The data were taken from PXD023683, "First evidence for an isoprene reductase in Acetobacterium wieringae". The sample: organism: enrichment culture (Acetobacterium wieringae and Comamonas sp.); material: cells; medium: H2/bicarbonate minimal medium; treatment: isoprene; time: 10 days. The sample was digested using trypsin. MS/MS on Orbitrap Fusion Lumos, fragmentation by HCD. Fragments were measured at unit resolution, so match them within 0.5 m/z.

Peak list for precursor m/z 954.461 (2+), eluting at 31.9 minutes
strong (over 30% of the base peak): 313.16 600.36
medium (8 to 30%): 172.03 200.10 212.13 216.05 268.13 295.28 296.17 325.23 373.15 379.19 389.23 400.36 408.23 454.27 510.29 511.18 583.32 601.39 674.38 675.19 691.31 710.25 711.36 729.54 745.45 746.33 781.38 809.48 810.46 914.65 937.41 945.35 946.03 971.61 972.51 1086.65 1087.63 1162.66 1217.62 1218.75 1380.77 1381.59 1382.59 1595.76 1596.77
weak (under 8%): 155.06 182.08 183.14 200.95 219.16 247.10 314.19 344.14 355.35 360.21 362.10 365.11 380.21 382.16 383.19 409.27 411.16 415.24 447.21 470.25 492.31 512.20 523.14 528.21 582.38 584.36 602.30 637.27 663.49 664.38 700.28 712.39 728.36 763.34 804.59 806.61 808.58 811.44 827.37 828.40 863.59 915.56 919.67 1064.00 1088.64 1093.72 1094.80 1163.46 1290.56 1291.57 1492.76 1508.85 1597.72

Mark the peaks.
172.03 = a2 | 182.08 = b2-H2O | 200.10 = b2 | 295.28 = b3-H2O | 296.17 = b3-NH3 | 313.16 = b3 | 382.16 = b4-H2O | 389.23 = y3 | 400.36 = b4 | 510.29 = b5-H2O | 528.21 = b5 | 582.38 = y5-H2O | 583.32 = y5-NH3 | 600.36 = y5 | 601.39 = y5+i | 663.49 = a6 | 674.38 = b6-NH3 | 691.31 = b6 | 711.36 = y6-NH3 | 712.39 = y6-NH3+i | 728.36 = y6 | 809.48 = y7-H2O | 810.46 = y7-NH3 | 811.44 = y7-NH3+i | 827.37 = y7 | 914.65 = y8 | 915.56 = y8+i | 937.41 = b8 | 945.35 = p-H2O^2 | 971.61 = y9 | 972.51 = y9+i | 1086.65 = y10 | 1217.62 = y11 | 1218.75 = y11+i | 1290.56 = b12-H2O | 1380.77 = y12 | 1508.85 = y13 | 1595.76 = y14

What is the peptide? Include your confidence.
QAISQYMDGSVQPNIEK (prob. 99%)

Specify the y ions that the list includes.
y3, y5, y6, y7, y8, y9, y10, y11, y12, y13 and y14.

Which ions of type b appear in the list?
b2, b3, b4, b5, b6 and b8.

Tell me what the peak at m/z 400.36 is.
What appears at m/z 400.36 is b4, namely the first 4 residues (QAIS), charge 1+.

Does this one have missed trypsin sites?
It has none.